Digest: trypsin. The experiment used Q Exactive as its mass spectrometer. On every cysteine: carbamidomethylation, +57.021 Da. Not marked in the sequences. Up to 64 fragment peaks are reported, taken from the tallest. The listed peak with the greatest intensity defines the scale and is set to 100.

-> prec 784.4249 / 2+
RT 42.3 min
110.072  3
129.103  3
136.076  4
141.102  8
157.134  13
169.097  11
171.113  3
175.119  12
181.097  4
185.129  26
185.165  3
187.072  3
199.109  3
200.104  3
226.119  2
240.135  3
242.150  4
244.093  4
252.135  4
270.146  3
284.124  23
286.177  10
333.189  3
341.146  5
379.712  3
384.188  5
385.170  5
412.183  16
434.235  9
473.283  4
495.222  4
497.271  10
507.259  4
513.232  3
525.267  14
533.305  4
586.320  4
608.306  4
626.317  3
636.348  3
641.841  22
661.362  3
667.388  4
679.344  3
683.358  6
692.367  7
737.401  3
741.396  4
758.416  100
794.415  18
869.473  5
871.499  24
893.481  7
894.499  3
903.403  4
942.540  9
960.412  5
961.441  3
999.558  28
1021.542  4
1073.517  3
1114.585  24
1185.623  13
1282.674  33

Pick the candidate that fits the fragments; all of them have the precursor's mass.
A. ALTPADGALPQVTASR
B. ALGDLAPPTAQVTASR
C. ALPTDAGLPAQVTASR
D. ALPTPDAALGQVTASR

Answer: A (ALTPADGALPQVTASR).

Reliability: 99%
Labelled peaks:
758.416  y7
1282.674  y13
999.558  y10
185.129  b2
1114.585  y11
871.499  y8
284.124  int(PAD)
641.841  y13^2
412.183  int(PADGA)
525.267  int(PADGAL)
1185.623  y12
157.134  a2
175.119  y1
169.097  int(PA)
286.177  b3
497.271  int(PQVTA)
942.540  y9
434.235  y4
141.102  int(PA-CO)
692.367  y14^2
683.358  y14-H2O^2
385.170  int(TPAD)
341.146  int(PADG)
242.150  int(GAL)
608.306  b7-H2O
181.097  int(TP-H2O)
533.305  y5
244.093  int(ADG)
741.396  y7-NH3
252.135  int(TPA-H2O)
679.344  b8-H2O
171.113  int(TP-CO)
333.189  y3
661.362  y6
270.146  int(TPA)
187.072  int(AD)
626.317  b7
199.109  int(TP)
226.119  int(PQ)
Likely co-fragmented peptide: WRADGTTDGLADAQVGTYGAVAR, charge 3, m/z 784.38; its peaks: y5 473.283, y6 636.348, y8 794.415, y9 893.481, b9 960.412, y10 1021.542